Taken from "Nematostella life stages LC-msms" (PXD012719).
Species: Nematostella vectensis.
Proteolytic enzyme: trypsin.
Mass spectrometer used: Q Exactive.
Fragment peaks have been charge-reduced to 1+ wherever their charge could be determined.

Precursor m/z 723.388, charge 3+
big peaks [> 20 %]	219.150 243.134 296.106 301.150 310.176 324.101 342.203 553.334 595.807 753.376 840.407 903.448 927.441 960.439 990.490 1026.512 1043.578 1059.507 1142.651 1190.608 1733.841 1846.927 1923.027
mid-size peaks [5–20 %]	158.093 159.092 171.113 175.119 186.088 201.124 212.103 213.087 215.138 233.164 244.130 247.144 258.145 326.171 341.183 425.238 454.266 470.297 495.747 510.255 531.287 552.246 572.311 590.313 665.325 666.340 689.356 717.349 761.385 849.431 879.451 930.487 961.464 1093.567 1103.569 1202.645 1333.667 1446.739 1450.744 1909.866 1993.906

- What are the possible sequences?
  {"VFETLKPDLVVSSSGVAEYK": "99%"}

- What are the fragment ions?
  a2 219.15; internal SGV 244.13; b2 247.14; y2 310.18; internal PDL 326.17; internal KPD 341.18; internal PDLV 425.24; internal LKPD 454.27; y4 510.26; b5-H2O 572.31; b5 590.31; y6 666.34; y7 753.38; y8 840.41; y9 927.44; b8 930.49; y10 1026.51; b9 1043.58; b10 1142.65; y14 1450.74

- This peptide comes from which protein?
  Tyrosine--tRNA ligase (NEMVEDRAFT_v1g217910, A7SV20), residues 500 to 519.

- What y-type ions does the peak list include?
  y2, y4, y6, y7, y8, y9, y10 and y14.